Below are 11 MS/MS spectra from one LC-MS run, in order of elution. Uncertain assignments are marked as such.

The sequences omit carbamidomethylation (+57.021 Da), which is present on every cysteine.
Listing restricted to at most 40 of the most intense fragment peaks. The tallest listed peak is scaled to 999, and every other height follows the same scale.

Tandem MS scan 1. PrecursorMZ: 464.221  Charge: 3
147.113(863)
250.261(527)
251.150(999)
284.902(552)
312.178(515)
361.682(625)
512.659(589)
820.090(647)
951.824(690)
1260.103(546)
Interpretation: unknown
Measured neutral mass: 1389.641 Da

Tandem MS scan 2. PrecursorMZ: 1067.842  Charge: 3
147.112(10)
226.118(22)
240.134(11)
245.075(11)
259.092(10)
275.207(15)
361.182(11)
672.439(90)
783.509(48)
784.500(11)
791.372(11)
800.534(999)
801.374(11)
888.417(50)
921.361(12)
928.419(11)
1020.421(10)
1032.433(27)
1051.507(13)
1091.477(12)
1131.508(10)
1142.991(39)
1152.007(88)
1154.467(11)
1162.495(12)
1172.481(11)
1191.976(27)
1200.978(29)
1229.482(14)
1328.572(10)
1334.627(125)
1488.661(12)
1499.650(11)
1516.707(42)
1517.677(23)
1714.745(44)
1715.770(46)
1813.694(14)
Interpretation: unidentified
Measured neutral mass: 3200.504 Da

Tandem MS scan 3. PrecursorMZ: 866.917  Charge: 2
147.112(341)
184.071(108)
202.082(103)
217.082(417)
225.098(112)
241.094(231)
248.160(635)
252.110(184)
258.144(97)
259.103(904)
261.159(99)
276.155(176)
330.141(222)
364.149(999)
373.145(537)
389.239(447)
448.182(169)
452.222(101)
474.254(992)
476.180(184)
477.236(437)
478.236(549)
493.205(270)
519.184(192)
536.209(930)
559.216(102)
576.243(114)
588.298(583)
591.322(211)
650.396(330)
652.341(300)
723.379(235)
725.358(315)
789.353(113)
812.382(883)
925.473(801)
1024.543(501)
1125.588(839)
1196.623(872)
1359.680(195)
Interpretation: unknown
Measured neutral mass: 1731.819 Da

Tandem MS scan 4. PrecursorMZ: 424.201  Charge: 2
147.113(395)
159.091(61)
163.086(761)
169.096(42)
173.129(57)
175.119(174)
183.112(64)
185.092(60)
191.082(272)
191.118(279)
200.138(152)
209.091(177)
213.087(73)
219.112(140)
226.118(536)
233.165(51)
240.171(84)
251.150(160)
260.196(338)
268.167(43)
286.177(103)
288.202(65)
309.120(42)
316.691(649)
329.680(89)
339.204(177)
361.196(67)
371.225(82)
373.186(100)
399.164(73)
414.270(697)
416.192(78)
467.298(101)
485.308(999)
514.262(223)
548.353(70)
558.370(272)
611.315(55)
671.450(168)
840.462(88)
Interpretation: unidentified
Measured neutral mass: 846.387 Da

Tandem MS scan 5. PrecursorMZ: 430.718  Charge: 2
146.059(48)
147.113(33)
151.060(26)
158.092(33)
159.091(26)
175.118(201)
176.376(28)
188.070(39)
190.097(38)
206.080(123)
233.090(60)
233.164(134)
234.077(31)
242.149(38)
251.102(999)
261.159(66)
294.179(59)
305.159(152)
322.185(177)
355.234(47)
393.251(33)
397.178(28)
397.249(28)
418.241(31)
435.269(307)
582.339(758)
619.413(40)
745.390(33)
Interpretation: none found
Measured neutral mass: 859.421 Da

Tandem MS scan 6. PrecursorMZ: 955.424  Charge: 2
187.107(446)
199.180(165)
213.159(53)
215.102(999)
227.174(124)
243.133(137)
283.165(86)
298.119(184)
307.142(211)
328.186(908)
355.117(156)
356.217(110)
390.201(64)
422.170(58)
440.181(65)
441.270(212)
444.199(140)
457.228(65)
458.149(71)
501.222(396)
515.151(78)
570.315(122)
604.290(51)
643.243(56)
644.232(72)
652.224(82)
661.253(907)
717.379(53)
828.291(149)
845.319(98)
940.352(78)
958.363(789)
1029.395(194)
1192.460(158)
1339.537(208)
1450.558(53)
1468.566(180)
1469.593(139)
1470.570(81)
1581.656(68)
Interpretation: none found
Measured neutral mass: 1908.833 Da

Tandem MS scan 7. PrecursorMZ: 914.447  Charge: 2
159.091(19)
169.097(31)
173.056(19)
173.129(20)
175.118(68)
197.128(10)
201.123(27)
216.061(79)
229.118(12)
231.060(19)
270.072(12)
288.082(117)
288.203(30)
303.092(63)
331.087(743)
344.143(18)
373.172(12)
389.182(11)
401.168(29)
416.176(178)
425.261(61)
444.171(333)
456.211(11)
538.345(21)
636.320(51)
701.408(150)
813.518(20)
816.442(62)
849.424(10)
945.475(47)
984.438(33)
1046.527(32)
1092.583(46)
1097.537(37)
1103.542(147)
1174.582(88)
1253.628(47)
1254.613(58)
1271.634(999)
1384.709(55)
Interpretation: no reliable match
Measured neutral mass: 1826.879 Da

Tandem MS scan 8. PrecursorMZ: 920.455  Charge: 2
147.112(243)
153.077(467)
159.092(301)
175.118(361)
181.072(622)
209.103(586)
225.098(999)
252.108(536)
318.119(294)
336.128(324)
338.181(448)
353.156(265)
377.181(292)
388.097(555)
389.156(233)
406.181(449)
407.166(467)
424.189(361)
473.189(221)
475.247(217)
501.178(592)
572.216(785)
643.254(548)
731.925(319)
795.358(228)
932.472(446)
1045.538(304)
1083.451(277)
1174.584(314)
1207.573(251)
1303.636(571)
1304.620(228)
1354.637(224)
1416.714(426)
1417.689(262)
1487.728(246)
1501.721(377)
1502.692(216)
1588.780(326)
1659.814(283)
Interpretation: none found
Measured neutral mass: 1838.895 Da

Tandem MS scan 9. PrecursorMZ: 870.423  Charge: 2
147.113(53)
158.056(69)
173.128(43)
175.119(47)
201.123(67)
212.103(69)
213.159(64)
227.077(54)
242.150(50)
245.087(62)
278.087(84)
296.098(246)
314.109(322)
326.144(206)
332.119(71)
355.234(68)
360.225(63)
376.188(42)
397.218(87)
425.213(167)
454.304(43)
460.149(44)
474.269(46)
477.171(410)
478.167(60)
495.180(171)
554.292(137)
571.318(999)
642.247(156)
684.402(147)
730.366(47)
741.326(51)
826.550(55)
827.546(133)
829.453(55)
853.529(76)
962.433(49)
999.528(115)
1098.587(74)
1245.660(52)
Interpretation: not identified
Measured neutral mass: 1738.831 Da

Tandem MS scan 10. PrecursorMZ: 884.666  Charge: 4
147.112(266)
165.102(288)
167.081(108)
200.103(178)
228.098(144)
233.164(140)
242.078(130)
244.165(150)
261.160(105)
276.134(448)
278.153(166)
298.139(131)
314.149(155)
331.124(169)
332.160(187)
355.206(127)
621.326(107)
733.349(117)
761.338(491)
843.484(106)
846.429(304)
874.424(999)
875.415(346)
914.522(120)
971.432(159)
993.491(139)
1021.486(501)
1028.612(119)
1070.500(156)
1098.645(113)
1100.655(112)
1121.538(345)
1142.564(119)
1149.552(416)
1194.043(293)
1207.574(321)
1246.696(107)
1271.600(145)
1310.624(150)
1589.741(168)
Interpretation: unknown
Measured neutral mass: 3534.635 Da

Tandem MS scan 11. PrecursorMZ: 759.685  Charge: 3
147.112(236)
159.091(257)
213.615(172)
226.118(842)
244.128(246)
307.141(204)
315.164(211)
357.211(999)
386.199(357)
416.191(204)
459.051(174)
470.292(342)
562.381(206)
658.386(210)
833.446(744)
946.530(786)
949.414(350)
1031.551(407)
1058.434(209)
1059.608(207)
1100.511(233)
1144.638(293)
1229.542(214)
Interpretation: unknown
Measured neutral mass: 2276.033 Da

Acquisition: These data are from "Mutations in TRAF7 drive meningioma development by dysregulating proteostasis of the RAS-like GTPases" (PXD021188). This one is from Homo sapiens. Recorded for this sample: material: primary meningeal cells; extract: tryptic digest, total proteome. Proteins were subjected to digestion with trypsin. What were the spectra measured on? Q Exactive HF.